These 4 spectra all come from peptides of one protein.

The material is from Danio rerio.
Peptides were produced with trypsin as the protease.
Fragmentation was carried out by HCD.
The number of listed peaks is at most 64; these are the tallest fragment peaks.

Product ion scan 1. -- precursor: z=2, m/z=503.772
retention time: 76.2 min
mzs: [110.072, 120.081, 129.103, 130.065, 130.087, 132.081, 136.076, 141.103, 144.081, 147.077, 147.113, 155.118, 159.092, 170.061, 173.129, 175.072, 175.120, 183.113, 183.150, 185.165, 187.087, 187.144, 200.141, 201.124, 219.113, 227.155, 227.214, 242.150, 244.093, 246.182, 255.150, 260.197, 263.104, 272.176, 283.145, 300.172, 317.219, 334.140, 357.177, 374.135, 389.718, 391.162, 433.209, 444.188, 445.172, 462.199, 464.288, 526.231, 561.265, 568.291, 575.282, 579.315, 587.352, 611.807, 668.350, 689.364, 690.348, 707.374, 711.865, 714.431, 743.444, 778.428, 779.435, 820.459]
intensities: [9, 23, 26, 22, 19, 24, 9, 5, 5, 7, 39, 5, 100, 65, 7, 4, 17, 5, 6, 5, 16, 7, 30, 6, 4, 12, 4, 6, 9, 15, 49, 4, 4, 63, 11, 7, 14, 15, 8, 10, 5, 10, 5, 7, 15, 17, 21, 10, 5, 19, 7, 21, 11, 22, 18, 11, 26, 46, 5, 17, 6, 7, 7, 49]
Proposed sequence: WLQDFAVK
Conf.: 0.99
Other possibilities: none found
Peaks accounted for: 159.092 (imm(W)), 272.176 (a2), 820.459 (y7), 707.374 (y6), 147.113 (y1), 129.103 (y1-H2O), 690.348 (y6-NH3), 120.081 (imm(F)), 579.315 (y5), 464.288 (y4), 130.087 (y1-NH3), 462.199 (internal-QDFA), 246.182 (y2), 334.140 (internal-DFA), 317.219 (y3), 689.364 (y6-H2O), 526.231 (b4-NH3), 391.162 (internal-QDF), 244.093 (internal-QD), 357.177 (internal-LQD), 300.172 (b2), 242.150 (internal-LQ), 433.209 (internal-DFAV), 219.113 (internal-FA), 263.104 (internal-DF)

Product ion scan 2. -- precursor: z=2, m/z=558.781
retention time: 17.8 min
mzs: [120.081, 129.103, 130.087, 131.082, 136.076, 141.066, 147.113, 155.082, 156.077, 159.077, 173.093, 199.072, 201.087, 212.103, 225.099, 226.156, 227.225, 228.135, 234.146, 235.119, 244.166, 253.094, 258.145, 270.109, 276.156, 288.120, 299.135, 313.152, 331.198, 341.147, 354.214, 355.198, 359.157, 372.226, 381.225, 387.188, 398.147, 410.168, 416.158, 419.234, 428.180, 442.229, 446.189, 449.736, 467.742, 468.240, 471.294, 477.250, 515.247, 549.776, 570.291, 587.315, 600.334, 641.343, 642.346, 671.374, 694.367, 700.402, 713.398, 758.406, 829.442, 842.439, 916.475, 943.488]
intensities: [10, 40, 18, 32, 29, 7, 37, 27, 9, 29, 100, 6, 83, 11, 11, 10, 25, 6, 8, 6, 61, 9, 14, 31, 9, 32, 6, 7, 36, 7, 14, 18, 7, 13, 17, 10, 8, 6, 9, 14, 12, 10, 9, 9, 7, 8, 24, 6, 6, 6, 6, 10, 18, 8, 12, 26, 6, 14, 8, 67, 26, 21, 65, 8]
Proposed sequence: AESASAEVQPK
Conf.: 0.99
Other possibilities: none found
Peaks accounted for: 173.093 (a2), 201.087 (b2), 758.406 (y7), 916.475 (y9), 244.166 (y2), 129.103 (y1-H2O), 147.113 (y1), 131.082 (internal-SA-CO), 288.120 (b3), 270.109 (b3-H2O), 159.077 (internal-SA), 671.374 (y6), 829.442 (y8), 471.294 (y4), 130.087 (y1-NH3), 355.198 (y3-NH3), 600.334 (y5), 354.214 (y3-H2O), 372.226 (y3), 428.180 (b5-H2O), 387.188 (internal-SAEV), 226.156 (y2-H2O), 446.189 (b5), 449.736 (y9-H2O++), 341.147 (b4-H2O), 359.157 (b4), 141.066 (internal-SA-H2O), 549.776 (p-H2O++), 228.135 (internal-VQ)

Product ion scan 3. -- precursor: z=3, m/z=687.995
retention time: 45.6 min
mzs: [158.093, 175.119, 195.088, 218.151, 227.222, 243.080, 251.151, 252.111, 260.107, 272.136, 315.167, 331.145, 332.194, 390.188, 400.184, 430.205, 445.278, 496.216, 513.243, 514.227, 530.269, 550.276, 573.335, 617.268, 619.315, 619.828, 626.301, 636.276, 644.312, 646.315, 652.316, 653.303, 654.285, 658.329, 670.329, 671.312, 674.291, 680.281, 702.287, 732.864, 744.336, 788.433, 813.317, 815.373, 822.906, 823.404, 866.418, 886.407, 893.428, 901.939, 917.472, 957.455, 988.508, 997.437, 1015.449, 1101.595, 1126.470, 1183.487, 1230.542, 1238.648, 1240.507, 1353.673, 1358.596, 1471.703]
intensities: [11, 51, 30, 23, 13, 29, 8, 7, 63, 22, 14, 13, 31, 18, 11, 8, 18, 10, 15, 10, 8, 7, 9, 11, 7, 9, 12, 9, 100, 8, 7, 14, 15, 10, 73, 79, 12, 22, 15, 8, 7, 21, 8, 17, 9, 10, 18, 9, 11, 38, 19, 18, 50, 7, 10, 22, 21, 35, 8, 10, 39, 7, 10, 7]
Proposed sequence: MQASYQDHLAESQQLNAK
Conf.: 0.99
Other possibilities: none found
Peaks accounted for: 644.312 (y17+++), 260.107 (b2), 988.508 (y9), 901.939 (y16++), 332.194 (y3), 243.080 (b2-NH3), 218.151 (y2), 1101.595 (y10), 788.433 (y7), 917.472 (y8), 866.418 (y15++), 957.455 (y17-NH3++), 445.278 (y4), 315.167 (y3-NH3), 331.145 (b3), 893.428 (y16-NH3++), 1238.648 (y11), 823.404 (y14++ isotope), 619.828 (y11++), 573.335 (y5), 822.906 (y14++), 732.864 (y13-NH3++), 1353.673 (y12)

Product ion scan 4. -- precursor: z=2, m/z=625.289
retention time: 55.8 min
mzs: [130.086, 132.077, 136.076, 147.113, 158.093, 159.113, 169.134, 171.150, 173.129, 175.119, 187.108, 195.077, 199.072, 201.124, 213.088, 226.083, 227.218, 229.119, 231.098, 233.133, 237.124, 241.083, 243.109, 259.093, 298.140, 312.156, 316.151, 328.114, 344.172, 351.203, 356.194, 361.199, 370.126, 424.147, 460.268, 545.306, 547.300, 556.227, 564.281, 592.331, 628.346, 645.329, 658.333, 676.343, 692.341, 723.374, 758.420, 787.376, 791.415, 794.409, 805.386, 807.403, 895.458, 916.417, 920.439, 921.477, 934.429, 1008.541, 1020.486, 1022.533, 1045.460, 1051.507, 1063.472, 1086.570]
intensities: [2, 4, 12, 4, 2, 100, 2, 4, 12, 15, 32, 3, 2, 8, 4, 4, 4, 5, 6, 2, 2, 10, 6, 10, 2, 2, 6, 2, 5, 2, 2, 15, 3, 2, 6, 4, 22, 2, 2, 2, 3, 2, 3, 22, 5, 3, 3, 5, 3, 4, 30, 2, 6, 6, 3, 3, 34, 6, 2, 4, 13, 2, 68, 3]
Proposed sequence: SVEEEESVWR
Conf.: 0.99
Other possibilities: none found
Peaks accounted for: 159.113 (a2), 1063.472 (y8), 934.429 (y7), 187.108 (b2), 805.386 (y6), 676.343 (y5), 547.300 (y4), 175.119 (y1), 361.199 (y2), 1045.460 (y8-H2O), 241.083 (internal-EE-H2O), 259.093 (internal-EE), 201.124 (internal-VE-CO), 916.417 (y7-H2O), 460.268 (y3), 316.151 (b3), 231.098 (internal-EE-CO), 344.172 (y2-NH3), 229.119 (internal-VE), 787.376 (y6-H2O), 658.333 (y5-H2O), 556.227 (b5-H2O), 298.140 (b3-H2O), 158.093 (y1-NH3)
Likely co-fragmented peptide: NQLTAMSSSLAK (2+), giving 147.113 (y1), 243.109 (b2), 356.194 (b3), 592.331 (y6), 723.374 (y7), 794.409 (y8), 895.458 (y9), 1008.541 (y10)

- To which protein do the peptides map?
  Ribosome-binding protein 1a (rrbp1a, B8A4D7).

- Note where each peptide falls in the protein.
  AESASAEVQPK (428-438), MQASYQDHLAESQQLNAK (621-638), WLQDFAVK (1016-1023), SVEEEESVWR (1084-1093).

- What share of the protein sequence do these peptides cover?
  Coverage: 47 of 1336 residues, 4%.